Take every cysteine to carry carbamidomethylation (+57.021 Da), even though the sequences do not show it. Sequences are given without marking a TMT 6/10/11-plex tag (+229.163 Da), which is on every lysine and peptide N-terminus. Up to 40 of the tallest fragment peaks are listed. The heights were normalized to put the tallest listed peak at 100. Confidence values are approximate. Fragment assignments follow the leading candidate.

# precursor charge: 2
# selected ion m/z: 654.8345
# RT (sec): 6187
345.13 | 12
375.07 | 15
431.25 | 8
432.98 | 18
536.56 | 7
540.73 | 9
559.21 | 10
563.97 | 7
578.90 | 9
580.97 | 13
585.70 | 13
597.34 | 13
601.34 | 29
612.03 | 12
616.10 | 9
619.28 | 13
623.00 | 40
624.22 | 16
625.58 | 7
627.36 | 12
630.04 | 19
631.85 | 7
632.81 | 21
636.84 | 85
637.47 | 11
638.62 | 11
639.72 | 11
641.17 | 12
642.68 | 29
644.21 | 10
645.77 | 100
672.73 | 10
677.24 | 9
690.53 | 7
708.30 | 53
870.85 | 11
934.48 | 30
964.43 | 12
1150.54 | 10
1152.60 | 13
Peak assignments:
y3	375.07
y5	601.34
y8	964.43
b1	345.13
b4	708.30
b6	934.48
p-H2O++	645.77
Peptide candidates:
1. DAYEPEISR [90%]
PTMs: only the fixed ones
Mass error: -1.2 ppm
Matched intensity: 34%
Bonds covered: 3 of 8
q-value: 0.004
Observed mass: 1307.654 Da

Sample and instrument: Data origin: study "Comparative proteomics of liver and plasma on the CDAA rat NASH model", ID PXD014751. Biological source: Rattus norvegicus. Conditions of this sample: strain: Han Wistar (RjHan:WI); time: 12 weeks on diet; diet: CDAA and CSAA animals mixed in one TMT plex. The protease used was trypsin. These are CID spectra acquired on Orbitrap Fusion Lumos. Fragments were measured at unit resolution, so match them within 0.5 m/z.